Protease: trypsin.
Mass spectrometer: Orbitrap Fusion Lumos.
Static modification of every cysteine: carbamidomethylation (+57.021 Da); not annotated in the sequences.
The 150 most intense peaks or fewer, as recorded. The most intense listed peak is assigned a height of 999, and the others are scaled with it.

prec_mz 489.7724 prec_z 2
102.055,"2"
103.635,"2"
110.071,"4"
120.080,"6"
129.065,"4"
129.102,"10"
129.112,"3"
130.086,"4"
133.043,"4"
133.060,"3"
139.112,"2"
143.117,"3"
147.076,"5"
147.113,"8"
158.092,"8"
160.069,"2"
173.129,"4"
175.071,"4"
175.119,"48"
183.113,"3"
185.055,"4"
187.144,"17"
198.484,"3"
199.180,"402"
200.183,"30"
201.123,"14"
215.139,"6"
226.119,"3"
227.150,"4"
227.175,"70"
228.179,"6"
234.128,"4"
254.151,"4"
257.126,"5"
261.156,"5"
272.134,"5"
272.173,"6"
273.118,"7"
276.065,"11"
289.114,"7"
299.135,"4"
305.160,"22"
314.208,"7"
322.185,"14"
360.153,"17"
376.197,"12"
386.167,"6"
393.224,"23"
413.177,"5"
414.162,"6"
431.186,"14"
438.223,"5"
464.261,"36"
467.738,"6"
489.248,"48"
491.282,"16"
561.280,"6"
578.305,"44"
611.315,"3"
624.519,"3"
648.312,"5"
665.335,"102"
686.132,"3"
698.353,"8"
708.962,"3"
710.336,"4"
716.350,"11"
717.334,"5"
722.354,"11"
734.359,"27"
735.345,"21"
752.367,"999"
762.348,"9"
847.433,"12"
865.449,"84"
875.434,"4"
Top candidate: LISSNAAFR (very high)
Share of listed intensity explained: 87%
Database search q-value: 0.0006
Neutral mass: 977.530 Da
Order taken from the database: none
Assigned peaks: 120.080 (Imm-F) | 129.112 (Imm-R) | 147.076 (int. SS-CO) | 158.092 (y1-NH3) | 173.129 (int. IS-CO) | 175.071 (int. SS) | 175.119 (y1) | 183.113 (int. IS-H2O) | 199.180 (a2) | 200.183 (a2 M+1) | 201.123 (int. IS) | 227.175 (b2) | 228.179 (b2 M+1) | 257.126 (int. NAA) | 273.118 (int. SNA) | 289.114 (int. SSN) | 305.160 (y2-NH3) | 314.208 (b3) | 322.185 (y2) | 360.153 (int. SSNA) | 376.197 (y3-NH3) | 393.224 (y3) | 464.261 (y4) | 561.280 (y5-NH3) | 578.305 (y5) | 648.312 (y6-NH3) | 665.335 (y6) | 734.359 (y7-H2O) | 735.345 (y7-NH3) | 752.367 (y7) | 847.433 (y8-H2O) | 865.449 (y8)